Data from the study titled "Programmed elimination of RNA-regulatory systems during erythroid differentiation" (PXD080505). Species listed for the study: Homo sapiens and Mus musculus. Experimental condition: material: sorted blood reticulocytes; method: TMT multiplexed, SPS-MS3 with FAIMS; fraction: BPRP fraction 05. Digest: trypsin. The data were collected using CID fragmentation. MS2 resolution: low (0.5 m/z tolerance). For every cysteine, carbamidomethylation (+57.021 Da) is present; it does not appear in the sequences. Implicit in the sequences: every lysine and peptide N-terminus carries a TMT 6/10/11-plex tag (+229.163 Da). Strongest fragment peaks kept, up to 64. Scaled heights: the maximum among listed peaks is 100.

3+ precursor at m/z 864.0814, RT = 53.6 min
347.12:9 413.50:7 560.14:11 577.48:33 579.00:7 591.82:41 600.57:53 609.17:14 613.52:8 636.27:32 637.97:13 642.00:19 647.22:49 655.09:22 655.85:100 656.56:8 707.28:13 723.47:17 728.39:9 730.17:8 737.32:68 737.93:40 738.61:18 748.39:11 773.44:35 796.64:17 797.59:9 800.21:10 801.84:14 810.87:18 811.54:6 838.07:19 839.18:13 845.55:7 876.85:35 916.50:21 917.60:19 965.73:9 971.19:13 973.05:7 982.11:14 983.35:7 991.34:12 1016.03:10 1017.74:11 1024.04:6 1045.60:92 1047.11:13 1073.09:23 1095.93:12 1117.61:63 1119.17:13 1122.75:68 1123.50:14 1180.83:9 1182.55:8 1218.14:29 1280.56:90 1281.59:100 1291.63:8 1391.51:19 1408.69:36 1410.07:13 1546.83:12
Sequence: GLCTSPAEHQYFMTEYVATR
Estimated probability: 0.99
Modifications: only the fixed ones
Theoretical neutral mass: 2589.2195 Da
Backbone bonds with an ion: 16 of 19
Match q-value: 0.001
Neutral mass: 2589.222 Da
Order not fixed by the main ion series: G1-L2, A18-R20
Peaks accounted for:
y3 347.12
b3 560.14
b9^2 591.82
y5 or y15-H2O^3 609.17
b10^2 655.85
b11-H2O^2 728.39
b11^2 737.32
y6 738.61
b5 748.39
y12^2 773.44
b12-H2O^2 801.84
b12^2 810.87
y13^2 838.07
b6 845.55
b13^2 876.85
b7 916.50
y16^2 965.73
b15^2 991.34
y17^2 1016.03
b8 1045.60
b16^2 1073.09
y18^2 1095.93
y9 1117.61
b17^2 1122.75
b9 1182.55
y10 1280.56
y11 1408.69